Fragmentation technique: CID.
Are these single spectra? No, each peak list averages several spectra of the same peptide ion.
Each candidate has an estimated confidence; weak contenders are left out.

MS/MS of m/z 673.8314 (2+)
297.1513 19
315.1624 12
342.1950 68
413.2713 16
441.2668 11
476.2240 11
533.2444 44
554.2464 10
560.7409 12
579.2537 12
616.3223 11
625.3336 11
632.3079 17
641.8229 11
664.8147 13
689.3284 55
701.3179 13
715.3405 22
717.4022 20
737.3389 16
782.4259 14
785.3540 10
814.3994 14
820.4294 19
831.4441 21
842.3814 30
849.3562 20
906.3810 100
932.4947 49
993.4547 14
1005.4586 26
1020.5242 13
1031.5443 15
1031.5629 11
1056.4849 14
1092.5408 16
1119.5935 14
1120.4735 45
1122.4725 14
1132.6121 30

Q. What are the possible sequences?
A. LLDVGC[+57.0215]GVGGPM[+15.9949]R
Confidence in the match: 99%
Other candidates: -

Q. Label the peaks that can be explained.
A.
mz,ion
906.3810,y9
342.1950,b3
689.3284,y7
1120.4735,y11
533.2444,y5
842.3814,y9-CH4SO
1005.4586,y10
715.3405,b7
849.3562,y8
632.3079,y6
413.2713,a4
1056.4849,y11-CH4SO
814.3994,b8
664.8147,prec-H2O^2+
560.7409,y11^2+
625.3336,y7-CH4SO
641.8229,prec-CH4SO^2+
441.2668,b4
476.2240,y4
785.3540,y8-CH4SO